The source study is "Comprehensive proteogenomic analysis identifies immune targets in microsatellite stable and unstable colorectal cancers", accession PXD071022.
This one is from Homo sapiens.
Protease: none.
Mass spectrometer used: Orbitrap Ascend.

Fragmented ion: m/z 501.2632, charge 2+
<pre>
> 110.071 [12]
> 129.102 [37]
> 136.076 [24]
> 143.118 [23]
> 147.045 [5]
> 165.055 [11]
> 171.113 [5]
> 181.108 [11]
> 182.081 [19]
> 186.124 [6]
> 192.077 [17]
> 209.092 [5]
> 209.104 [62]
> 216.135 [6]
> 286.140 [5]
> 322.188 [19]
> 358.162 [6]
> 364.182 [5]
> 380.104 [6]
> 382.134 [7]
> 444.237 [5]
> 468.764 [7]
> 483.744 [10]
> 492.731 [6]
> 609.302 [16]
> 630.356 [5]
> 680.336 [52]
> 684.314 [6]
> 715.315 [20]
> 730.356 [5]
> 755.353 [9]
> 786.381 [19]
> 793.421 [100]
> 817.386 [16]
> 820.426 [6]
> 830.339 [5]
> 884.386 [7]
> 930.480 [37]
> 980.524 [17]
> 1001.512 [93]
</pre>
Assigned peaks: y1+ +Y = 182.081, y5+ = 609.302, y6+ +A = 680.336, y7+ +L = 793.421, y8+ +H = 930.480, b2+ +AH = 209.104, b3+ +L = 322.188, a2+ = 181.108, precursor+ = 1001.512, immonium H = 110.071, immonium Y = 136.076
Top hit: AHLAPRSSY [near certain, 99%]
Molecular formula: C44H68N14O13; Calculated monoisotopic mass: 1000.5090 Da; Matched intensity: 61%; Bond coverage: 5 of 8; Protein match: Protein bicaudal C homolog 1 (BICC1, Q9H694); Taxon: Homo sapiens; Neutral mass: 1000.512 Da